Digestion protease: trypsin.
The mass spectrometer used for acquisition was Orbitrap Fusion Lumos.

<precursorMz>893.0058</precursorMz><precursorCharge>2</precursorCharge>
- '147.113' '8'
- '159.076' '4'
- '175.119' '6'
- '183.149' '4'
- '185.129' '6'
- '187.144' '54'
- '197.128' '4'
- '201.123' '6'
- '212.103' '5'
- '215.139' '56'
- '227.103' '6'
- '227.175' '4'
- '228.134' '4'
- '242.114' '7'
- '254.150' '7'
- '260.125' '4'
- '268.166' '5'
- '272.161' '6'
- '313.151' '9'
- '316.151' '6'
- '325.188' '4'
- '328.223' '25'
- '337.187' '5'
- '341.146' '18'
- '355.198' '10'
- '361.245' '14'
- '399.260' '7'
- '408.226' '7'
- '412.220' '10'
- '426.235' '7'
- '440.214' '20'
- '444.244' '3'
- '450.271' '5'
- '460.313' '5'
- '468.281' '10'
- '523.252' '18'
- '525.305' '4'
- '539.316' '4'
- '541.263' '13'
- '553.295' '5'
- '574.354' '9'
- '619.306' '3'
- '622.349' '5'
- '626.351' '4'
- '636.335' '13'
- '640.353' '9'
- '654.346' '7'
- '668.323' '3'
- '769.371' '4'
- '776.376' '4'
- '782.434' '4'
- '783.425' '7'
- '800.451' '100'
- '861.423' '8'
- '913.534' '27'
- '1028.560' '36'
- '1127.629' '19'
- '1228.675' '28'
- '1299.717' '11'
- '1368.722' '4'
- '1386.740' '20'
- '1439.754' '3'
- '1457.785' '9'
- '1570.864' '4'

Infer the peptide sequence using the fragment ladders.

The precursor at m/z 893.0058, charge 2+, has a neutral mass of 1783.997 Da.

y series, read from the C-terminus, starting from water plus a proton (19.018):
y1 147.113: +128.095 = K
y3 361.245: +214.132 = a gap (could be L/I + T, in either order)
y4 460.313: +99.068 = V
y5 574.354: +114.041 = N
y7 800.451: +226.097 = a gap (could be E + P, in either order)
y8 913.534: +113.083 = L/I
y9 1028.560: +115.026 = D
y10 1127.629: +99.069 = V
y11 1228.675: +101.046 = T
y12 1299.717: +71.042 = A
y13 1386.740: +87.023 = S
y14 1457.785: +71.045 = A
y15 1570.864: +113.079 = L/I
Gap from the last y ion to MH+: 214.14 = a gap (could be L/I + T, in either order)

Take a proton (1.007) as the start and read the b series from the N-terminus:
b2 215.139: +214.132 = a gap (could be L/I + T, in either order)
b3 328.223: +113.084 = L/I
b4 399.260: +71.037 = A

Partial sequence: {214.132}LASATVDL{226.097}NV{214.132}K. L stands for leucine or isoleucine, which have the same mass.

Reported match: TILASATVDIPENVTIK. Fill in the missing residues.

TI weighs 214.132, for the gap of 214.132.
PE weighs 226.095, for the gap of 226.097.
TI weighs 214.132, for the gap of 214.132.
Total: 1783.993 Da calculated, 1783.997 Da from the precursor.

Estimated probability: 0.99
Fragment assignments: [(147.113, "y1"), (361.245, "y3"), (460.313, "y4"), (574.354, "y5"), (800.451, "y7"), (913.534, "y8"), (1028.560, "y9"), (1127.629, "y10"), (1228.675, "y11"), (1299.717, "y12"), (1386.740, "y13"), (1457.785, "y14"), (1570.864, "y15"), (215.139, "b2"), (328.223, "b3"), (399.260, "b4"), (782.434, "y7-18"), (783.425, "y7-17"), (197.128, "b2-18"), (468.281, "b5-18"), (539.316, "b6-18"), (187.144, "a2"), (159.076, "internal AS"), (185.129, "internal LA"), (201.123, "internal TV"), (227.103, "internal PE"), (227.175, "internal IL"), (242.114, "internal SAT-18"), (254.150, "internal LAS-18"), (260.125, "internal SAT"), (272.161, "internal LAS"), (316.151, "internal TVD"), (341.146, "internal PEN"), (440.214, "internal PENV"), (541.263, "internal PENVT"), (654.346, "internal PENVTI")]